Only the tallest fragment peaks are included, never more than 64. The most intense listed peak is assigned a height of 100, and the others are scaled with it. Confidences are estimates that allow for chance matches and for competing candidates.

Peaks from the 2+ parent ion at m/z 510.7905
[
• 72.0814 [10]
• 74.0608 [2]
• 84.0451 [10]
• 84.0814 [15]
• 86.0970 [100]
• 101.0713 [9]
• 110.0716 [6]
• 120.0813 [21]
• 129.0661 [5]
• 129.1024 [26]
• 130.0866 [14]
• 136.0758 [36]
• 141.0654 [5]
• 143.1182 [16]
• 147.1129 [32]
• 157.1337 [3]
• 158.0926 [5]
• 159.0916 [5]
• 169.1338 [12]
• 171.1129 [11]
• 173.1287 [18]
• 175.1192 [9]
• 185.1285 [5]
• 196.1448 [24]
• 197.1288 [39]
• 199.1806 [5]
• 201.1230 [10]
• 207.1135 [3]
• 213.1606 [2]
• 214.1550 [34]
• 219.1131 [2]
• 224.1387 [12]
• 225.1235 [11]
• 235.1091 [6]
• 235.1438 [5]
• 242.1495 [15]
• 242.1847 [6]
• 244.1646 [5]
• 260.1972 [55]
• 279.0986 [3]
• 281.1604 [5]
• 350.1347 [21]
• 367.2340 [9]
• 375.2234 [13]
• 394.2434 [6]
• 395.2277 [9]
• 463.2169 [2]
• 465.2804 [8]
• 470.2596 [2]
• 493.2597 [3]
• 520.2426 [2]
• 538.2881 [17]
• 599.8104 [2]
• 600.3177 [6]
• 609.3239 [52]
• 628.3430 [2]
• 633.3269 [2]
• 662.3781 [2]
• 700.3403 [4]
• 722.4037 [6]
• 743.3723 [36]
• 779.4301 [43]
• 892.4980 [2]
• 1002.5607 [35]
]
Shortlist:
1. QLGLAYDLK (99%)
PTMs: none
Calculated mass: 1019.5651 Da
Error: +1.3 ppm
Intensity explained: 71%
Backbone bonds with an ion: 7 of 8
From protein: Acyl-CoA desaturase (SMACR_01733, A0A8S9A0Z2)
Species: Sordaria macrospora
Observed mass: 1019.566 Da
Order taken from the database: Q1-L2
Fragment ions:
- immonium L/I, 86.0970
- y2, 260.1972
- y5, 609.3239
- y7, 779.4301
- immonium Y, 136.0758
- b7-H2O, 743.3723
- a2, 214.1550
- y1, 147.1129
- y1-H2O, 129.1024
- int(AYD), 350.1347
- y4, 538.2881
- int(LG-CO), 143.1182
- immonium K-NH3, 84.0814
- b2, 242.1495
- y1-NH3, 130.0866
- y3, 375.2234
- b2-H2O, 224.1387
- b2-NH3, 225.1235
- int(LG), 171.1129
- immonium Q-NH3, 84.0451
- a1, 101.0713
- b4-NH3, 395.2277
- b5-H2O, 465.2804
- y2-H2O, 242.1847
- b4-H2O, 394.2434
- int(AY), 235.1091
- y6, 722.4037
- b3-H2O, 281.1604
- int(LA), 185.1285
- int(LA-CO), 157.1337
- int(AY-CO), 207.1135
- int(YD), 279.0986
- b6-H2O, 628.3430
- int(LAYD), 463.2169

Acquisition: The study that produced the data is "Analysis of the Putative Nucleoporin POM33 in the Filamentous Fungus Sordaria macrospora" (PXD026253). Organism of origin: Sordaria macrospora. Sample conditions: material: mycelium; medium: biomalt maize medium (BMM), liquid; time: 3 days growth; extract: anti-TagRFP-T pulldown, in-gel tryptic digest. Cleavage enzyme: trypsin. Spectra were acquired on Q Exactive HF. Peaks come from MaxQuant's processed lists, in which most multiply charged fragments are given as 1+.